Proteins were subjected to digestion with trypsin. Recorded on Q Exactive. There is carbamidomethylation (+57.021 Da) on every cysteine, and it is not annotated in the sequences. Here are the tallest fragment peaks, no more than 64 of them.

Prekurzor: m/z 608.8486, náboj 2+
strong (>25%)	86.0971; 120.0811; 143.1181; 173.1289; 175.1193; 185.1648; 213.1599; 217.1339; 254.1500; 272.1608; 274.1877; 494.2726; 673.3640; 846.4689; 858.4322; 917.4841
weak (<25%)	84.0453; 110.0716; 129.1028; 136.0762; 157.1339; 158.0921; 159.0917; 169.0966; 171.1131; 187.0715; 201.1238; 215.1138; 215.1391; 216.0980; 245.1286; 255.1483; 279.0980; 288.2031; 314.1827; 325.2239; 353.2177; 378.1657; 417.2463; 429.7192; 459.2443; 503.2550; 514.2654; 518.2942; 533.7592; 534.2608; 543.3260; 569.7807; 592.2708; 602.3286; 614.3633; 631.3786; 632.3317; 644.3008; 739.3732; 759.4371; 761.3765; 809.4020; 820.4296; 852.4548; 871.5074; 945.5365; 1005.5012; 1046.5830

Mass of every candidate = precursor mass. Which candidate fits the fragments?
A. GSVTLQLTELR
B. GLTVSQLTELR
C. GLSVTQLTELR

GLTVSQLTELR, choice B. In terms of matched b and y ions, the counts are 6 for A, 11 for B and 8 for C.

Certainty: very high
What each peak is: 84.05 imm. E-H2O, 86.10 imm. L/I, 143.12 a2, 158.09 y1-NH3, 171.11 b2, 173.13 int. TV-CO, 175.12 y1, 201.12 int. TV, 215.14 int. LT, 216.10 int. SQ, 254.15 b3-H2O, 272.16 b3, 288.20 y2, 353.22 b4-H2O, 417.25 y3, 518.29 y4, 631.38 y5, 759.44 y6, 846.47 y7, 945.54 y8, 1046.58 y9